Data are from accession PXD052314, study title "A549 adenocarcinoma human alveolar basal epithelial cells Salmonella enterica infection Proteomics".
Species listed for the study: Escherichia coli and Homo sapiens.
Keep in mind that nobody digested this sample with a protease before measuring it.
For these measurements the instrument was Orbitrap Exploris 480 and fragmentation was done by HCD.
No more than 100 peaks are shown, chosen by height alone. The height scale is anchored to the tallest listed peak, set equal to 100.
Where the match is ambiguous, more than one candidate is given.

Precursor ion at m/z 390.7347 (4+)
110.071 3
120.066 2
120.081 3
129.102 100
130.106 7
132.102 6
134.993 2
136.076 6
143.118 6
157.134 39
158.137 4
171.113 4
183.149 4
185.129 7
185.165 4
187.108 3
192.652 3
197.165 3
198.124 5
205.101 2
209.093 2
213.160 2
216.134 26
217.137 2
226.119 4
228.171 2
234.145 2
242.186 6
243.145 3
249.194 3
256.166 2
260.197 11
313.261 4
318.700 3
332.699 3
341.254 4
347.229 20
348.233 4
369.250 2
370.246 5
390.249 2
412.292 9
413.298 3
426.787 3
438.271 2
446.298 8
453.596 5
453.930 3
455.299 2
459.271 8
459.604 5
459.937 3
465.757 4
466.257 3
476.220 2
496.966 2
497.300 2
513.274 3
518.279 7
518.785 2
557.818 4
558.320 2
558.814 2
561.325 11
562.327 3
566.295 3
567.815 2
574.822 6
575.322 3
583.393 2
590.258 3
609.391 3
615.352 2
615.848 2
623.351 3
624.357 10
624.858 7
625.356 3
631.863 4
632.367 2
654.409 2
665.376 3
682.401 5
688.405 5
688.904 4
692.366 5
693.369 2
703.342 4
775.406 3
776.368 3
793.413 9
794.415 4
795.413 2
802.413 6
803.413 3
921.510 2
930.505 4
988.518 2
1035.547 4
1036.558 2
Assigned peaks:
132.102 → y1 +L
260.197 → y2 +K
347.229 → y3 +S
446.298 → y4 +V
561.325 → y5 +D
692.366 → y6 +M
793.413 → y7 +T
921.510 → y8 +K
1035.547 → y9 +N
518.279 → y9++
574.822 → y10++ +L
624.357 → y11++ +V
688.405 → y12++ +K
459.271 → y12+++
496.966 → y13+++ +I
185.129 → b2 +AI
412.292 → b4 +KV
557.818 → b10++
242.186 → y2-H2O
775.406 → y7-H2O
615.352 → y11-H2O++
615.848 → y11-NH3++
157.134 → a2
341.254 → int. IKV
455.299 → int. KVLN
476.220 → int. KTMD
158.137 → a2 M+1
348.233 → y3 M+1
413.298 → b4 M+1
459.604 → y12+++ M+1
459.937 → y12+++ M+2
497.300 → y13+++ M+1
518.785 → y9++ M+1
558.320 → b10++ M+1
562.327 → y5 M+1
575.322 → y10++ M+1
624.858 → y11++ M+1
625.356 → y11++ M+2
688.904 → y12++ M+1
693.369 → y6 M+1
794.415 → y7 M+1
795.413 → y7 M+2
1036.558 → y9 M+1
Candidate: AIKVLNKTMDVSKL, 0.99
Elemental formula: C69H126N18O20S
Calculated mass: 1558.9116 Da
Precursor mass error: -1.3 ppm
Bonds covered: 13 of 13
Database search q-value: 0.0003
Organism: Homo sapiens
Residues the ladder does not order: none